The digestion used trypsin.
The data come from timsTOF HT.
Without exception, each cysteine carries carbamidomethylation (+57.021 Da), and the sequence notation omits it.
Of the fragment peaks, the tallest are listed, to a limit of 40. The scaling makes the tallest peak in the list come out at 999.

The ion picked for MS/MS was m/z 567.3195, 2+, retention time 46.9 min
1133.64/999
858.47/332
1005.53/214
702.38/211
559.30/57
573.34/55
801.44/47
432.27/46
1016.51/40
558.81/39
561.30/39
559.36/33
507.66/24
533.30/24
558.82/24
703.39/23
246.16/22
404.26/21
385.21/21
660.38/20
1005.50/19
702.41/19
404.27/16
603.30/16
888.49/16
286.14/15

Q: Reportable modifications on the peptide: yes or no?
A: The answer is no.

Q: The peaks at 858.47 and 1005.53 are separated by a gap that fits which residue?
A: The interval measures 147.06 and matches phenylalanine (F), residue mass 147.07.

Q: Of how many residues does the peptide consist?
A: It contains 10 residues.

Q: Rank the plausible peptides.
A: KFGVEVVEAR [99%]

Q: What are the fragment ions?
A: 246.16 = y2, 573.34 = y5, 702.38 = y6, 801.44 = y7, 858.47 = y8, 1005.53 = y9, 432.27 = b4, 561.30 = b5, 660.38 = b6, 888.49 = b8, 404.27 = a4, 558.81 = p-NH3 2+, 1133.64 = p, 286.14 = int. GVE

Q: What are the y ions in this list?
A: y2, y5, y6, y7, y8 and y9.

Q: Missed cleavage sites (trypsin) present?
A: Missed cleavages: 1; C-terminal to K1.

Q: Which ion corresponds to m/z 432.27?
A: The ion b4 gives the peak at m/z 432.27; it corresponds to the first 4 residues (KFGV), charge 1+.

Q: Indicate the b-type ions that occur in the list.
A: b4, b5, b6 and b8.